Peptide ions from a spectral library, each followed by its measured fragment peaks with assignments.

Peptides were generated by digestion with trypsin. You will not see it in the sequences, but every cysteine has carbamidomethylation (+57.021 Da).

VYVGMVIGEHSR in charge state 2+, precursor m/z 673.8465
84.051	14	?
84.089	15	?
110.079	20	?
130.092	18	?
136.087	75	?
175.129	25	?
185.179	15	?
186.096	12	?
189.084	14	?
213.165	14	?
225.108	16	?
235.155	100	?
243.124	20	?
245.137	12	?
257.133	17	?
262.148	15	y2
263.146	54	?
277.147	14	?
286.184	11	?
288.146	37	?
295.143	12	?
300.163	14	?
301.168	17	?
306.121	11	?
314.164	11	?
320.166	14	?
321.175	11	?
324.138	28	?
342.206	11	?
359.222	12	?
382.185	31	y3-NH3
393.170	12	?
394.129	11	?
399.207	26	y3
409.231	18	?
411.185	17	?
437.219	17	?
474.239	28	?
484.168	8	?
536.270	11	?
538.249	21	?
550.208	8	?
550.281	17	?
554.246	8	?
568.241	28	y5-NH3
579.274	8	?
585.279	51	y5
667.273	9	?
698.324	17	?
698.357	43	y6
736.410	14	?
766.430	11	?
797.399	17	?
797.427	28	y7
893.418	6	?
898.444	6	?
928.470	21	y8
967.450	6	?
968.497	15	?
984.545	6	?
985.468	78	?
985.502	43	y9
985.558	17	?
991.493	6	?
1066.529	6	y10-H2O
1067.529	11	b10-H2O
1081.129	6	?
1084.482	11	?
1084.543	37	y10
1084.593	31	?
1247.620	11	y11
Certainty: 99%

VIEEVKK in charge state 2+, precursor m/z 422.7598
84.081	3	imm. K-NH3
86.098	11	imm. L/I
129.102	9	y1-H2O
129.124	2	?
130.087	2	y1-NH3
147.107	4	?
147.118	3	?
157.083	6	?
157.092	3	?
173.045	2	?
185.163	33	a2
187.111	3	?
193.054	6	?
195.044	4	?
195.057	3	?
203.085	2	?
213.159	16	b2
223.105	2	?
228.170	5	?
231.099	2	?
237.123	3	?
243.136	4	?
257.194	4	?
258.141	3	?
259.090	7	?
261.091	3	?
267.117	8	?
275.207	9	y2
276.155	4	?
284.024	2	?
284.144	5	?
287.038	12	?
287.056	3	?
288.037	7	?
289.042	16	?
289.059	3	?
289.104	5	?
309.023	3	?
309.140	2	?
347.191	5	?
354.686	2	?
355.178	4	?
358.155	5	?
358.188	3	?
372.181	3	?
374.277	9	y3
374.292	2	?
378.164	2	?
400.169	2	?
405.162	3	?
443.245	3	?
446.266	4	?
471.252	6	b4
485.309	4	y4-H2O
486.255	4	internal EEVK
503.312	10	y4
505.245	2	?
521.303	3	?
522.268	2	?
524.281	3	?
533.288	4	?
533.314	3	?
570.316	4	b5
575.095	2	?
575.207	2	?
593.268	2	?
609.307	4	?
610.285	3	?
610.305	12	?
611.319	8	?
614.345	15	y5-H2O
617.338	3	?
624.335	2	?
630.314	2	?
632.364	99	y5
633.344	7	?
633.383	7	?
700.343	1	?
710.391	6	?
716.430	2	?
727.441	3	y6-H2O
732.352	3	?
742.348	1	?
745.444	30	y6
745.447	6	?
746.465	6	?
760.395	1	?
805.417	1	?
841.761	2	?
844.426	26	?
844.513	100	precursor
845.133	4	?
845.217	3	?
Certainty: 98%